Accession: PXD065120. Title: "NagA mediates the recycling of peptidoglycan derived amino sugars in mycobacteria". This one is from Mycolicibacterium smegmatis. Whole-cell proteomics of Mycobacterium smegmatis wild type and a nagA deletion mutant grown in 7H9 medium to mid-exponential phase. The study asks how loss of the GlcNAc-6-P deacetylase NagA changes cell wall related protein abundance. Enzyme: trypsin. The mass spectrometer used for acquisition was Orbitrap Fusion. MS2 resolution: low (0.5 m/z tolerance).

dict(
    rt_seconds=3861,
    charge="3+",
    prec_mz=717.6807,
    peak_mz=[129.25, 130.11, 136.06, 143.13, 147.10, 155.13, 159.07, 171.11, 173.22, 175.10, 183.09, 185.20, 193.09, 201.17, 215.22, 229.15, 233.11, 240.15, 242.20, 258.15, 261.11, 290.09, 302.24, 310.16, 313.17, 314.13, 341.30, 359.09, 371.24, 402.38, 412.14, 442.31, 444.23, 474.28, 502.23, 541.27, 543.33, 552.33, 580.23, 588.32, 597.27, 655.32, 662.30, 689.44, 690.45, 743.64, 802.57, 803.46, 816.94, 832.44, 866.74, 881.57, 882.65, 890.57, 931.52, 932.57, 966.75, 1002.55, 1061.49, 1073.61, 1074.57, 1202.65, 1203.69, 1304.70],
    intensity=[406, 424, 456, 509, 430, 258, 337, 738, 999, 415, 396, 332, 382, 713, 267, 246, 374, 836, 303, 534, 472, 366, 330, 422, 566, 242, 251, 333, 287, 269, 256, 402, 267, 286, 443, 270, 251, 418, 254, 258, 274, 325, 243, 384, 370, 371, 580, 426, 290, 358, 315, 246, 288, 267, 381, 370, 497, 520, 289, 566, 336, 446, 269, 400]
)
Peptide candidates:
1. LSGMTGTAETEAAELHEIYK | 0.99
Modified residues: none
Molecular formula: C92H147N23O34S
Intensity explained: 37%
Bonds covered: 12 of 19
Protein: Protein translocase subunit SecA 1 (secA1, P71533)
Residues: 365-384
Taxon: Mycolicibacterium smegmatis
Observed mass: 2150.020 Da
Residues whose order the peaks leave open: L1-S2, T5-T10, E17-I18
Marked peaks:
a2 173.22
b3-H2O 240.15
b2 201.17
y6 802.57
y9 1073.61
b3 258.15
y8 1002.55
imm(Y) 136.06
y10 1202.65
y1 147.10
y2 310.16
y4 552.33
b2-H2O 183.09
y5 689.44
y7 931.52
y9 iso1 1074.57
b4-H2O 371.24
y10 iso1 1203.69
y16^3 588.32